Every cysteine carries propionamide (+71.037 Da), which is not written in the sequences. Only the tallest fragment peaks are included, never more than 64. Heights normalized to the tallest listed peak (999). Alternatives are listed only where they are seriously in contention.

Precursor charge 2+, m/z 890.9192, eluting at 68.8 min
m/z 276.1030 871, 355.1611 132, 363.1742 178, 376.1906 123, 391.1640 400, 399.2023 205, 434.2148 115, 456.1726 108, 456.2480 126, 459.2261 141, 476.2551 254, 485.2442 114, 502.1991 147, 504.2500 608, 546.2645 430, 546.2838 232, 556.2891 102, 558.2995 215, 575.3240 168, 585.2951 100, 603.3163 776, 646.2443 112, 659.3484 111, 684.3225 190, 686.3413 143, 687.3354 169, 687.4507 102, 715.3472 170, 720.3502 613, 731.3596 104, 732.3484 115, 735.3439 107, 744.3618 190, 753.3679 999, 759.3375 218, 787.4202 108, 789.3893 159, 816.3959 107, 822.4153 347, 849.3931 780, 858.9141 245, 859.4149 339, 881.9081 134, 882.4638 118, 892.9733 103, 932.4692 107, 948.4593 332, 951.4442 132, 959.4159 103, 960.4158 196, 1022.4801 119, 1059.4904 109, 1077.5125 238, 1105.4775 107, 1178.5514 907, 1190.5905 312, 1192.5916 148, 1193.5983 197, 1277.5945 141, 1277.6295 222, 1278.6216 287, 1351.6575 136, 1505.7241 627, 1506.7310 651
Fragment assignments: [(399.20, "y3"), (546.26, "y4"), (659.35, "y5"), (822.42, "y6"), (951.44, "y7"), (1022.48, "y8"), (1192.59, "y10"), (1505.72, "y13"), (753.37, "y13²⁺"), (276.10, "b3"), (502.20, "b5"), (646.24, "b7"), (759.34, "b8"), (959.42, "b10"), (744.36, "y13-H2O²⁺"), (858.91, "precursor-CH4SO²⁺"), (881.91, "precursor-H2O²⁺"), (355.16, "internal GAPE"), (859.41, "precursor-CH4SO²⁺ isotope"), (1193.60, "y10 isotope"), (1506.73, "y13 isotope")]
Peptide: M[Oxidation]GAPESGLAEYLFDKH (99%)
Mods: oxidation on M1 | Bonds covered: 10 of 15 | Protein match: Ferritin heavy chain (FTH1, P02794) | Residues: 159-174

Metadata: The sample was sourced from Homo sapiens. Conditions of this sample: material: cerebral cortex; clinical group: Alzheimer disease; extract: sarkosyl-insoluble fraction. Digestion was done with trypsin. Data were collected on timsTOF Pro.